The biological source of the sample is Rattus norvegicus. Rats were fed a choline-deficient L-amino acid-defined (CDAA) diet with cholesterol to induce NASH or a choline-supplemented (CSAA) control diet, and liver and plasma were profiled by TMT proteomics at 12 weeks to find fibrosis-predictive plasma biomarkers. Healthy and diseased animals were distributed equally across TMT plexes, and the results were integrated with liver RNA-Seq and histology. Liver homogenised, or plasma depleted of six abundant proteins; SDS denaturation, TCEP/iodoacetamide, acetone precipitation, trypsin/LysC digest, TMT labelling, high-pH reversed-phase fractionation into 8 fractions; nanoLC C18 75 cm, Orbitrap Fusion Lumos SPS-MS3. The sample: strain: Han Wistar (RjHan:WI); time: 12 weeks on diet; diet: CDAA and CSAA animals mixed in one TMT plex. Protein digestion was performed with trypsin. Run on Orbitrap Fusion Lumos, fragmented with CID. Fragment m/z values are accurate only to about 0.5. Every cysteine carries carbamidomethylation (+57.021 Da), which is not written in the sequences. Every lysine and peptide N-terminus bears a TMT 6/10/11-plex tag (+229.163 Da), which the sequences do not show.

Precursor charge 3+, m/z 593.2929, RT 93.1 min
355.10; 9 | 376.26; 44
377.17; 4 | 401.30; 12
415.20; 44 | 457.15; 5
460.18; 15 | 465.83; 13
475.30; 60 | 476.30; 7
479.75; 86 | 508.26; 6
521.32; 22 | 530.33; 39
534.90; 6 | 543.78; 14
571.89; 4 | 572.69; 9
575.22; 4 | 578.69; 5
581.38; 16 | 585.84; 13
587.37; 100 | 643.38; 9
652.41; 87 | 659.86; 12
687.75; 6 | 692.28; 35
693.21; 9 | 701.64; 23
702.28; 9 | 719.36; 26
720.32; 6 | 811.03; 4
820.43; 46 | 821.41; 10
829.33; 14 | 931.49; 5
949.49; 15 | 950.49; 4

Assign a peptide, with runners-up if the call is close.
#1 DDTMHETEDVK (confidence 0.99)

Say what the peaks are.
376.26 (y1) | 377.17 (y1 isotope) | 415.20 (b5 2+) | 460.18 (b2) | 475.30 (y2) | 476.30 (y2 isotope) | 479.75 (b6 2+) | 521.32 (b7-H2O 2+) | 530.33 (b7 2+) | 534.90 (y7-H2O 2+) | 543.78 (y7 2+) | 585.84 (b8-H2O 2+) | 587.37 (prec-H2O 3+) | 643.38 (b9-H2O 2+) | 652.41 (b9 2+) | 659.86 (y9 2+) | 692.28 (b4) | 693.21 (b4 isotope) | 701.64 (b10 2+) | 719.36 (y4) | 720.32 (y4 isotope) | 820.43 (y5) | 821.41 (y5 isotope) | 829.33 (b5) | 931.49 (y6-H2O) | 949.49 (y6) | 950.49 (y6 isotope)